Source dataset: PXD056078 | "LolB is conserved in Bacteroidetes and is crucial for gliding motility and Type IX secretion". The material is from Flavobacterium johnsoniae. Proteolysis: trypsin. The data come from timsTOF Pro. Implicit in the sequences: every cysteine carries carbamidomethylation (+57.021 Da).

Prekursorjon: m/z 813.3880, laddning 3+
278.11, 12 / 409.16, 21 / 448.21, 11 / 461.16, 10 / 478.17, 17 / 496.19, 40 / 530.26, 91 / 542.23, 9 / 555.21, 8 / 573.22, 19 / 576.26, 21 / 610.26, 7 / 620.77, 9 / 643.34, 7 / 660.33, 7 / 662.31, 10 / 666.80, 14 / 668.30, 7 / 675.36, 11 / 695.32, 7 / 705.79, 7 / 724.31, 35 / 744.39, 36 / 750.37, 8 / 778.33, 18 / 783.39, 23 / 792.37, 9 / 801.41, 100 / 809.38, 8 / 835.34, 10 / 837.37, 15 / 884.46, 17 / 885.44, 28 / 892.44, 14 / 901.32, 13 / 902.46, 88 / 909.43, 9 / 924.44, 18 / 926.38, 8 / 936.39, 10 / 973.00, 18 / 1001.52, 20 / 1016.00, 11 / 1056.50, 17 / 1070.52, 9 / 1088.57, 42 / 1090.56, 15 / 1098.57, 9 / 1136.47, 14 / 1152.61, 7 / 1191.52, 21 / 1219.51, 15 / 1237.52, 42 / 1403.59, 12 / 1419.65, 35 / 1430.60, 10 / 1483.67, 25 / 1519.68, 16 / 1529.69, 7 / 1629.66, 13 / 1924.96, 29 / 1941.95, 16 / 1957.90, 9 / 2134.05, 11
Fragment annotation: 278.11 is b2, 409.16 is b3, 478.17 is b4-18, 496.19 is b4, 530.26 is y5, 643.34 is y6, 744.39 is y7, 778.33 is b7, 783.39 is y8-18, 801.41 is y8, 835.34 is b8, 884.46 is y9-18, 885.44 is y9-17, 902.46 is y9, 936.39 is b9, 1001.52 is y10, 1088.57 is y11, 1136.47 is b11, 1219.51 is b12-18, 1237.52 is b12, 1419.65 is b14-18, 1519.68 is b15-17, 1924.96 is y20-18
Candidate peptides: {"YNMSPGQGTEATISVTGTLPNGDK": "very strong, 99%"}
Mods: none; Formula: C102H164N28O39S; Error: -0.4 ppm; Matched intensity: 59%; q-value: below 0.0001; Order not fixed by the main ion series: Y1-N2, P5-Q7, E10-A11, P20-K24